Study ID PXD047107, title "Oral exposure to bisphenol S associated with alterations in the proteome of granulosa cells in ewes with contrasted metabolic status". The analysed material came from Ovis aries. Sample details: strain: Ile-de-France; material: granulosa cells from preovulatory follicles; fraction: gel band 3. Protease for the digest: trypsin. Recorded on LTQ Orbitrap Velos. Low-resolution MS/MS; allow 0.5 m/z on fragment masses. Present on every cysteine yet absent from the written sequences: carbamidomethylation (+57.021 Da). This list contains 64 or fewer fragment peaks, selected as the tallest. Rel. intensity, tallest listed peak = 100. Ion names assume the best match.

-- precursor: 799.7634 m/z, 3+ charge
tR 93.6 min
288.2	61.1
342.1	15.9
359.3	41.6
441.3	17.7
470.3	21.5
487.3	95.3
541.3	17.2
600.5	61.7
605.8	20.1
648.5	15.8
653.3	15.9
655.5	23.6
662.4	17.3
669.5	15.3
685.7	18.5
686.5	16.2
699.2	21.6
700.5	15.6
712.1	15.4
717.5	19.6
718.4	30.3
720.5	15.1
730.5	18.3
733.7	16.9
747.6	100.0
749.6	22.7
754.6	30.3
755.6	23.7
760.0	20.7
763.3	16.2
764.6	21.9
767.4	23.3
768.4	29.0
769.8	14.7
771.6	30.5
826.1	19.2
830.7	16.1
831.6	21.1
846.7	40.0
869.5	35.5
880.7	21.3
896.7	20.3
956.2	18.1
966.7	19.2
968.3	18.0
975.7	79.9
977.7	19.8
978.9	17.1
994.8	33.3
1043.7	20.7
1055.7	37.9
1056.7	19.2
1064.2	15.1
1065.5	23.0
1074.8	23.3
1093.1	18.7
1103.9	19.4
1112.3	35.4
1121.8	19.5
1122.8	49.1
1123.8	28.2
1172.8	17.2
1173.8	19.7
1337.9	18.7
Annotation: 288.2 y2 | 359.3 y3 | 487.3 y4 | 600.5 y5 | 662.4 b12(2+) | 712.1 b13(2+) | 730.5 y6-NH3 | 747.6 y6 | 754.6 b7 | 826.1 b15(2+) | 846.7 y7 | 869.5 b8 | 956.2 b17(2+) | 966.7 b9 | 975.7 y8 | 1055.7 b19(2+) | 1074.8 y9 | 1093.1 y19(2+) | 1112.3 b20(2+) | 1173.8 y10
Proposed peptides:
  VIREAGQDPEEVVEVFLQALR: confident, 99%
Monoisotopic mass: 2396.2700 Da | Precursor error: -0.7 ppm | Explained intensity: 46% | Cleavages seen: 14 of 20 | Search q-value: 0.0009 | Measured neutral mass: 2396.268 Da